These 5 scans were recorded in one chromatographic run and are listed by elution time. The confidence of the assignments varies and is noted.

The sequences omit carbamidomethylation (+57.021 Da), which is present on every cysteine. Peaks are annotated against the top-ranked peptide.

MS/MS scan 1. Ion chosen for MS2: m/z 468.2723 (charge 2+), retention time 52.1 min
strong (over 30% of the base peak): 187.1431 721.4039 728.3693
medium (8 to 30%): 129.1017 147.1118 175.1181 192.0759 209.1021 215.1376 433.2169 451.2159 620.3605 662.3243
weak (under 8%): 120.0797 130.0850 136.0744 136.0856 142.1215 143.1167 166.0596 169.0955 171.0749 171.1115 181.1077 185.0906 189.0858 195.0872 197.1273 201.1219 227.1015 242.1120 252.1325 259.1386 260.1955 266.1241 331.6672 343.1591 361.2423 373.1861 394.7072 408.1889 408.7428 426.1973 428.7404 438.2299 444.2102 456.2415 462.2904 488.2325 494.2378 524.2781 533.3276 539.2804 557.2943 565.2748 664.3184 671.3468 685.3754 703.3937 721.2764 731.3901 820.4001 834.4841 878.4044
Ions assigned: -
Interpretation: no confident match
Neutral mass: 934.530 Da

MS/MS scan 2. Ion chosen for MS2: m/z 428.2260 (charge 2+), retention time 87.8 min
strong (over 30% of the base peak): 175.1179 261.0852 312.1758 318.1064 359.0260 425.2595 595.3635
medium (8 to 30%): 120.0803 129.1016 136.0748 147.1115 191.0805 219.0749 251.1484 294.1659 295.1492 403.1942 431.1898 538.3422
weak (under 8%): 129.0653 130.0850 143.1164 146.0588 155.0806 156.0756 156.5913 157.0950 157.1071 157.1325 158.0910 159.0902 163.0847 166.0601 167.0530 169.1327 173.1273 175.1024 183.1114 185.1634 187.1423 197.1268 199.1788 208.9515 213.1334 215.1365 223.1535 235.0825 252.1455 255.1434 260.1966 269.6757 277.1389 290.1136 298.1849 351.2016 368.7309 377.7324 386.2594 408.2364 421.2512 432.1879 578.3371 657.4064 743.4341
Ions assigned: -
Interpretation: not identified
Neutral mass: 854.437 Da

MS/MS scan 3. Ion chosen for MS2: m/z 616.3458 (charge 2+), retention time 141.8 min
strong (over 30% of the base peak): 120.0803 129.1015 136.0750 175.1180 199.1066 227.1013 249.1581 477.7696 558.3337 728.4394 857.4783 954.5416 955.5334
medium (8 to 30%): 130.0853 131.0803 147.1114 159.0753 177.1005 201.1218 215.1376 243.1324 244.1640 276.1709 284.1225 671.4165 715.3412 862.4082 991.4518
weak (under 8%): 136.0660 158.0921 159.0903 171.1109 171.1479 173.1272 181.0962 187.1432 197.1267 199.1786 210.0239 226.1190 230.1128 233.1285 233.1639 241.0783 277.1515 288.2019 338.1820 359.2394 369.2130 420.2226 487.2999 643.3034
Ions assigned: -
Interpretation: no reliable match
Neutral mass: 1230.677 Da

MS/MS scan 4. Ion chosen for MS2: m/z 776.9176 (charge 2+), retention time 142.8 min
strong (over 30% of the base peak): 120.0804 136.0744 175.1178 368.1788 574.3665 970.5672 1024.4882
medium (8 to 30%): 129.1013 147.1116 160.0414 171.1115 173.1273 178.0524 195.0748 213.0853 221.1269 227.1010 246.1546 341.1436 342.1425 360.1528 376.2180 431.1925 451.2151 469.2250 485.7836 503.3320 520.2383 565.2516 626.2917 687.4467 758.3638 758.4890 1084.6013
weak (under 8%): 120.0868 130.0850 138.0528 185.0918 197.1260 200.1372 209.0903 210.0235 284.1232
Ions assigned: -
Interpretation: unidentified
Neutral mass: 1551.821 Da

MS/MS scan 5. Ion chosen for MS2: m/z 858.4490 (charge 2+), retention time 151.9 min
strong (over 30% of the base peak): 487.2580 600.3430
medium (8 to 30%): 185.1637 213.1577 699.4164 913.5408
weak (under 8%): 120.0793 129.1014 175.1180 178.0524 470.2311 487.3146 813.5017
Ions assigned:
y1: 175.1180
a2: 185.1637
b2: 213.1577
y4-NH3: 470.2311
y4: 487.2580
y5: 600.3430
y6: 699.4164
y8: 913.5408
Interpretation: LVVDDTCTLVIPQSR
Chance of being right: 90%
Calculated mass: 1714.8924 Da
Protein match: Titin (TTN, Q8WZ42)
Taxon: Homo sapiens
Neutral mass: 1714.883 Da
Order not fixed by the main ion series: L1-V2, V3-C7, T8-L9, P12-S14

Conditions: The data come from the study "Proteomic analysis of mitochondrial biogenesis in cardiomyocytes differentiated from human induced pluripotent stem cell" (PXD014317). Organisms in this study: Homo sapiens and Mus musculus. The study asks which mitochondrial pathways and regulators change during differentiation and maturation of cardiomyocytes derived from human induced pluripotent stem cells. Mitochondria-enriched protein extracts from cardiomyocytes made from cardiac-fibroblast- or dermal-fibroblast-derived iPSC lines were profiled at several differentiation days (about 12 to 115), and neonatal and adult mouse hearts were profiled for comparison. Isolated mitochondria lysed in 4% SDS Tris buffer; 15 µg protein run on SDS-PAGE, whole lane excised, in-gel trypsin digestion, C18 desalting; LC-MS/MS on Q Exactive. Conditions of this sample: material: iPSC-derived cardiomyocytes; time: day 40 of differentiation; extract: mitochondria-enriched protein extract. Digestion protease: trypsin. Note that the instrument was Q Exactive.